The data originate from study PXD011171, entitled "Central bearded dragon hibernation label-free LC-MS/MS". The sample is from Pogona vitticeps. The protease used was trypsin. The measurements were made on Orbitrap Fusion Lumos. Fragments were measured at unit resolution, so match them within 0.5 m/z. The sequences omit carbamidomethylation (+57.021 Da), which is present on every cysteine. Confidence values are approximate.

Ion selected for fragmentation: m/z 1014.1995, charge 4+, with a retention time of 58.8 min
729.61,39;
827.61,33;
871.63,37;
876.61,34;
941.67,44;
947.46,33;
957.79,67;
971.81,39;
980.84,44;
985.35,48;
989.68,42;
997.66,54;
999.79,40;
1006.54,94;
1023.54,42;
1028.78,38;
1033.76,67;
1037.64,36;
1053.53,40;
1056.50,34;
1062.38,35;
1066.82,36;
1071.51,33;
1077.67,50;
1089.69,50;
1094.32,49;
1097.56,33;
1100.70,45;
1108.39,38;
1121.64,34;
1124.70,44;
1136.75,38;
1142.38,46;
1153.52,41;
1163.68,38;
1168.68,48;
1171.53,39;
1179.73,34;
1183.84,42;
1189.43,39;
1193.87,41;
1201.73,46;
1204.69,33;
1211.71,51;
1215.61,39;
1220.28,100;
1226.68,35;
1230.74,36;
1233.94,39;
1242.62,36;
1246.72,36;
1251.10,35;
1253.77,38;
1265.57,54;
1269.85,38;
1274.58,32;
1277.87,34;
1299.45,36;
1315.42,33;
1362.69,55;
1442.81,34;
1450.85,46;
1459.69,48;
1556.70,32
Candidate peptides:
1) MGDMGPRGALNMGDAFSPAPAGNQGPPPPPPMMGMNMNSR | 0.90
Formula: C168H265N51O52S7
Monoisotopic mass: 4052.7705 Da
Matched intensity: 13%
Cleavages seen: 8 of 39
Protein match: Paraspeckle component 1 (PSPC1, A0A6J0UC87)
Fragment matches:
729.61,39 (unassigned);
827.61,33 (unassigned);
871.63,37 (unassigned);
876.61,34 (unassigned);
941.67,44 (unassigned);
947.46,33 (unassigned);
957.79,67 (unassigned);
971.81,39 (unassigned);
980.84,44 (unassigned);
985.35,48 (unassigned);
989.68,42 (unassigned);
997.66,54 (unassigned);
999.79,40 (unassigned);
1006.54,94 (unassigned);
1023.54,42 (unassigned);
1028.78,38 (unassigned);
1033.76,67 (unassigned);
1037.64,36 (unassigned);
1053.53,40 (unassigned);
1056.50,34 (unassigned);
1062.38,35 (unassigned);
1066.82,36 (unassigned);
1071.51,33 (y9);
1077.67,50 (unassigned);
1089.69,50 (y21^2);
1094.32,49 (unassigned);
1097.56,33 (unassigned);
1100.70,45 (b11);
1108.39,38 (unassigned);
1121.64,34 (unassigned);
1124.70,44 (unassigned);
1136.75,38 (unassigned);
1142.38,46 (unassigned);
1153.52,41 (unassigned);
1163.68,38 (unassigned);
1168.68,48 (y10);
1171.53,39 (unassigned);
1179.73,34 (unassigned);
1183.84,42 (unassigned);
1189.43,39 (unassigned);
1193.87,41 (unassigned);
1201.73,46 (unassigned);
1204.69,33 (unassigned);
1211.71,51 (unassigned);
1215.61,39 (unassigned);
1220.28,100 (unassigned);
1226.68,35 (unassigned);
1230.74,36 (unassigned);
1233.94,39 (unassigned);
1242.62,36 (unassigned);
1246.72,36 (unassigned);
1251.10,35 (unassigned);
1253.77,38 (unassigned);
1265.57,54 (y11);
1269.85,38 (unassigned);
1274.58,32 (unassigned);
1277.87,34 (unassigned);
1299.45,36 (unassigned);
1315.42,33 (unassigned);
1362.69,55 (y12);
1442.81,34 (unassigned);
1450.85,46 (unassigned);
1459.69,48 (y13);
1556.70,32 (y14)